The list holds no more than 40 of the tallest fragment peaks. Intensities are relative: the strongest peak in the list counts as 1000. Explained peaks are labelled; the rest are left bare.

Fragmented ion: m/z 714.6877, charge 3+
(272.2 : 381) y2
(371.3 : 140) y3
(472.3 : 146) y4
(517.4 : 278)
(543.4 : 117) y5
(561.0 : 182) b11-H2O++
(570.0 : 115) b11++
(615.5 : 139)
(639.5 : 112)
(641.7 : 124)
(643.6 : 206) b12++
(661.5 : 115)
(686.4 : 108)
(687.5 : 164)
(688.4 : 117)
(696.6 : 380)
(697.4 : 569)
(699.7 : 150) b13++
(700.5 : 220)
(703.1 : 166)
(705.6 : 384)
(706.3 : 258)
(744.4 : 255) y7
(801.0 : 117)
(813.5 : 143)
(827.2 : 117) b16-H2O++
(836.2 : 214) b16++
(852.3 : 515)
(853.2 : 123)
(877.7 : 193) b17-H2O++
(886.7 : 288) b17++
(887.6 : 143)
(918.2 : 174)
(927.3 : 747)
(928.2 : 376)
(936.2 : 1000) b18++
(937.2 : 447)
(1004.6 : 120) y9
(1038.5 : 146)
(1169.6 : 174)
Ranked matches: {"MAHIDPDTGTVFLNSATVPR": 0.90}
Precursor error: -7.6 ppm; Explained intensity: 37%; Cleavages seen: 7 of 19; Protein's organism: Chlamydomonas reinhardtii; Precursor neutral mass: 2141.041 Da; Order not fixed by the main ion series: M1-V11, N14-S15, P19-R20

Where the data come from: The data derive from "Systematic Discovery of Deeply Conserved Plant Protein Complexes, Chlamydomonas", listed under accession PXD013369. This one is from Chlamydomonas reinhardtii. Recorded for this sample: run type: fraction series; strain: UTEX 2337 (cell wall-less); material: whole cells; extract: nuclear extract (CelLytic PN kit); method: size exclusion fractionation (BioSep-SEC-s4000), Orbitrap Fusion; fraction: 34. The peptides result from digestion with trypsin. MS2 resolution: low (0.5 m/z tolerance).